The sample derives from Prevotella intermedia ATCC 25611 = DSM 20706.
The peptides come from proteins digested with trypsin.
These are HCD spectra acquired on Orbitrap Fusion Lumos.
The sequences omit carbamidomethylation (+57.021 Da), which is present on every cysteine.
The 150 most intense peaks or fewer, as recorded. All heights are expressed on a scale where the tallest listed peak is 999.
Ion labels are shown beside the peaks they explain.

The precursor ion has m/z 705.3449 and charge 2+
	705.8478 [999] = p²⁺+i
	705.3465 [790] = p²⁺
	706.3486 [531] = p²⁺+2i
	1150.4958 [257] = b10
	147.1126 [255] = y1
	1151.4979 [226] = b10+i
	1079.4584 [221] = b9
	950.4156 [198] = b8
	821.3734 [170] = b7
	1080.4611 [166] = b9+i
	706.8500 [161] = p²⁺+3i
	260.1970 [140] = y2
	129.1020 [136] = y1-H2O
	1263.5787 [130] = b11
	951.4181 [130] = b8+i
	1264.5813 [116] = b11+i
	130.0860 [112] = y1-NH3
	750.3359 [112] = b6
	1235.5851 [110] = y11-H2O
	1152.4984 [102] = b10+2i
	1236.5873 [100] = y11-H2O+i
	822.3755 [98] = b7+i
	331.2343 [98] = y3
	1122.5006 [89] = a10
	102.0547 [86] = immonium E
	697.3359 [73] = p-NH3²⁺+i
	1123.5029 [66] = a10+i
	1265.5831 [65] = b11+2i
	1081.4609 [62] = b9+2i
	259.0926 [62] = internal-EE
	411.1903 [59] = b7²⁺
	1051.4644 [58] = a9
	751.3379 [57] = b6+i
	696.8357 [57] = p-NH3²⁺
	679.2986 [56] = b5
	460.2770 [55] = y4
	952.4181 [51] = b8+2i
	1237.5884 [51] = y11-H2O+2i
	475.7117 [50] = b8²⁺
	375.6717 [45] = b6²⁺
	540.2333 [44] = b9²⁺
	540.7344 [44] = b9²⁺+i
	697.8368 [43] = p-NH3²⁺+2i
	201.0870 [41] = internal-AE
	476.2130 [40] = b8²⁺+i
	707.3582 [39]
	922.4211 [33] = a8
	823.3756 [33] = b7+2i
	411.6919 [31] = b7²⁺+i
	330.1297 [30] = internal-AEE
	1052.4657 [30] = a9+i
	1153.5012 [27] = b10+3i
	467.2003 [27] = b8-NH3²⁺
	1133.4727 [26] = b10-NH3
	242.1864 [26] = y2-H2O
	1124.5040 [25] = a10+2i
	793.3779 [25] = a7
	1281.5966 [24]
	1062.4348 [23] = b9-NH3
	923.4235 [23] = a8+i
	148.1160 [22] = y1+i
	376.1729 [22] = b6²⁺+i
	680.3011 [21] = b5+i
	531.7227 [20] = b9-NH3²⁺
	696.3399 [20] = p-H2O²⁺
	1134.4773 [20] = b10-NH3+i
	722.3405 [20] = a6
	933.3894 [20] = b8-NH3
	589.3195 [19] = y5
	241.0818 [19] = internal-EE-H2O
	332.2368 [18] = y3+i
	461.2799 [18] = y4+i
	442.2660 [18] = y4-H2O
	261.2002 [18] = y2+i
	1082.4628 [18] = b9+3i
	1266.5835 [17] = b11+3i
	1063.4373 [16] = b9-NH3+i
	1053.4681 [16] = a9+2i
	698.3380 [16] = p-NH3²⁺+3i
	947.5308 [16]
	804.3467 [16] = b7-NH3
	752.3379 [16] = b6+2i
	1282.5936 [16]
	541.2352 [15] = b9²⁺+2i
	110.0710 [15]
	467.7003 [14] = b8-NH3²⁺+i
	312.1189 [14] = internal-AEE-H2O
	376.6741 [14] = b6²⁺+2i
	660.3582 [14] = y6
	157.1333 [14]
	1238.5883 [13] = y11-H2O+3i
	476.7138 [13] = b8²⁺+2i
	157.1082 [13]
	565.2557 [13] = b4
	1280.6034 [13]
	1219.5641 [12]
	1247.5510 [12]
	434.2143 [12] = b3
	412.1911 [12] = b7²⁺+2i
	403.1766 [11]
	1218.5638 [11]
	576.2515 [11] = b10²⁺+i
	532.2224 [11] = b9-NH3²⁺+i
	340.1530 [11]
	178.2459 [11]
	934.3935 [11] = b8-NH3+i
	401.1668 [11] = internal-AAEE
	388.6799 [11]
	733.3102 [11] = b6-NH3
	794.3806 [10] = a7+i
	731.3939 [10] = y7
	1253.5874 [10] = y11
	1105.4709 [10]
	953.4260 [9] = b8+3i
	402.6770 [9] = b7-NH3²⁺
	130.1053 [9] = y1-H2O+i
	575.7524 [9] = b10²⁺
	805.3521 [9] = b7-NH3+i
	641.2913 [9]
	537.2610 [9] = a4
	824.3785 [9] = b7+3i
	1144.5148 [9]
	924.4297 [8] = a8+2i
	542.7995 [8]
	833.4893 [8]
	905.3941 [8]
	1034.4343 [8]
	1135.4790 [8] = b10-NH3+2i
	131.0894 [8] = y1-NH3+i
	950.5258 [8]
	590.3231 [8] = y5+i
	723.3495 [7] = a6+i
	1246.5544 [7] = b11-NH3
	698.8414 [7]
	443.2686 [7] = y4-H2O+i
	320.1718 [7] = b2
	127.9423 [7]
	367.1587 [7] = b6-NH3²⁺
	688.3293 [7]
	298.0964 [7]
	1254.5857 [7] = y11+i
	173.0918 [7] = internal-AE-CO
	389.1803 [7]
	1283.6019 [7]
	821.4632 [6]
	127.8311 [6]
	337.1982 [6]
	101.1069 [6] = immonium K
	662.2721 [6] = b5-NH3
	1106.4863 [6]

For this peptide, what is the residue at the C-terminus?
Lysine, K.

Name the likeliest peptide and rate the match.
RYNMNAAEEALK
Confidence: 99%

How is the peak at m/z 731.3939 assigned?
The ion observed at m/z 731.3939 is y7. It represents the last 7 residues (AAEEALK), charge 1+.

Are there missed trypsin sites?
The enzyme failed to cut after R1, giving a count of 1.